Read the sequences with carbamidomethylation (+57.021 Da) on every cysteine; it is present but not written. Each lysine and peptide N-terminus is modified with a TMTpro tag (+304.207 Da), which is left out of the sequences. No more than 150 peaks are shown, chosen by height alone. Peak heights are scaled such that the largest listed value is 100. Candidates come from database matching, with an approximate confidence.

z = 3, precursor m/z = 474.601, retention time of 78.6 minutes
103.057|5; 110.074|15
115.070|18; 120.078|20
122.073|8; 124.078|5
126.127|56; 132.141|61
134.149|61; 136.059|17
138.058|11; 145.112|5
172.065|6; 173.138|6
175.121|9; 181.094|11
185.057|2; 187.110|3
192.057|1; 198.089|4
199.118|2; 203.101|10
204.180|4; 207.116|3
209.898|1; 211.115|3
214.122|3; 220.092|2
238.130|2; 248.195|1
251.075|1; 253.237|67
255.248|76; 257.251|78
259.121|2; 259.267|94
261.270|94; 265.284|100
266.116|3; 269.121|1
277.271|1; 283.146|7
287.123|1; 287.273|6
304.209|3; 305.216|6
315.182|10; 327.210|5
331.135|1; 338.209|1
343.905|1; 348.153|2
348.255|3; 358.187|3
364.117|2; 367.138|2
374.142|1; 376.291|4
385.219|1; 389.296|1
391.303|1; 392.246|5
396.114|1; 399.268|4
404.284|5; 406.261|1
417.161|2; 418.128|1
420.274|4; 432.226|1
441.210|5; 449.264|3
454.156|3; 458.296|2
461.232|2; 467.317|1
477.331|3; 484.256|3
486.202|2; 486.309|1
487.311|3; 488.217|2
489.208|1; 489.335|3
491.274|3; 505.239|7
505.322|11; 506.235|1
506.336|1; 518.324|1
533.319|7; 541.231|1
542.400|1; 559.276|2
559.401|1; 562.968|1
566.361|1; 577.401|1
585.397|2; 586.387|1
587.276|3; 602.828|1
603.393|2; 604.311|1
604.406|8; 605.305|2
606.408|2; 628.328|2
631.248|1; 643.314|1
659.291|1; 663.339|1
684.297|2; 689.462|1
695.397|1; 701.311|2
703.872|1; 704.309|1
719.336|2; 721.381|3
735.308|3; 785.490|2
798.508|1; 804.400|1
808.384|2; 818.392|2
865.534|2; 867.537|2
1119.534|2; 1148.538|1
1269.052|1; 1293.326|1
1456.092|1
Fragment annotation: y1 175.121; y4 505.239; y5 604.311; y6 719.336; y7 818.392; b1 404.284; b2 505.322; b3 604.406; y4-NH3 488.217; y5-NH3 587.276; y6-H2O 701.311; b2-H2O 487.311; b3-H2O 586.387; a1 376.291; a2 477.331; whole tag 305.216; tag reporter 126.127; tag reporter 132.141; tag reporter 134.149
Candidate peptides:
* VTVVDVNESR (prob. 90%)
Mods: only the fixed ones
Molecular formula: C54[13C]7H105N15[15N]2O21
Backbone bonds with an ion: 7 of 9
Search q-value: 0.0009
Precursor neutral mass: 1420.781 Da

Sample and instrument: Taxon: Cricetulus griseus. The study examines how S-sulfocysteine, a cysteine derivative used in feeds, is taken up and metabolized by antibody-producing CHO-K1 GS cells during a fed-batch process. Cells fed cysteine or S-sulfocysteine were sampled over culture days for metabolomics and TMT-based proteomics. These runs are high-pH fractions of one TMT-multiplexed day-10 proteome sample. Conditions of this sample: run type: fraction series; strain: CHO-K1 GS; material: cells; extract: tryptic peptides, high pH reversed-phase fraction; fraction: fraction 2. The proteins were cleaved with trypsin. Instrument | timsTOF Pro.